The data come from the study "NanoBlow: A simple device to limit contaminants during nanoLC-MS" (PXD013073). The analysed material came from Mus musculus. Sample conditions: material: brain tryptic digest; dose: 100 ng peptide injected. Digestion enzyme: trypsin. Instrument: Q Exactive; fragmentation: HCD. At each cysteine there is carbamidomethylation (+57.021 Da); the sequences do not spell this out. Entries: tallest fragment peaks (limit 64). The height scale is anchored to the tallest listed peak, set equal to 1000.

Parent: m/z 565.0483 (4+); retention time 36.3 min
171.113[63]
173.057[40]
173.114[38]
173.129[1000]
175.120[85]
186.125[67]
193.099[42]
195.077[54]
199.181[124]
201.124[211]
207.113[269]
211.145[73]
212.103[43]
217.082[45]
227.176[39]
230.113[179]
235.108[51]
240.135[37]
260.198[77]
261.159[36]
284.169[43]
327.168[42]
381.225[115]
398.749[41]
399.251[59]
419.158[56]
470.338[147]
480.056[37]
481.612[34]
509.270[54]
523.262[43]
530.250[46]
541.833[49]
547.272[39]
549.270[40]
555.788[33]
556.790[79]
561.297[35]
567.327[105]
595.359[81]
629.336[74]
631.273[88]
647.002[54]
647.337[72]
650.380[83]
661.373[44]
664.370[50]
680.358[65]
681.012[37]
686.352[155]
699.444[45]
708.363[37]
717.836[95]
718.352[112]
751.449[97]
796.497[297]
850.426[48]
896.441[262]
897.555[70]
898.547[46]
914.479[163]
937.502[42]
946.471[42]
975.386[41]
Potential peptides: {"SITQKDEEEDGKTPTQPLLK": "90%"}
Elemental formula: C96H161N25O37; Mass error: +6.9 ppm; Bonds covered: 9 of 19; Source protein: Solute carrier family 12 member 2 (Slc12a2, P55012); Protein positions: 965-984; Order taken from the database: S1-I2, T3-Q4, D6-D10, G11-K12, T15-Q16, P17-L18, L19-K20
Ion assignments:
- a2, 173.13
- b2, 201.12
- y2, 260.20
- int(PTQ), 327.17
- y7++, 398.75
- y4, 470.34
- y10++, 541.83
- y18+++, 686.35
- y6, 699.44
- y7, 796.50
- y15++, 850.43
- y8, 897.56
- y16++, 914.48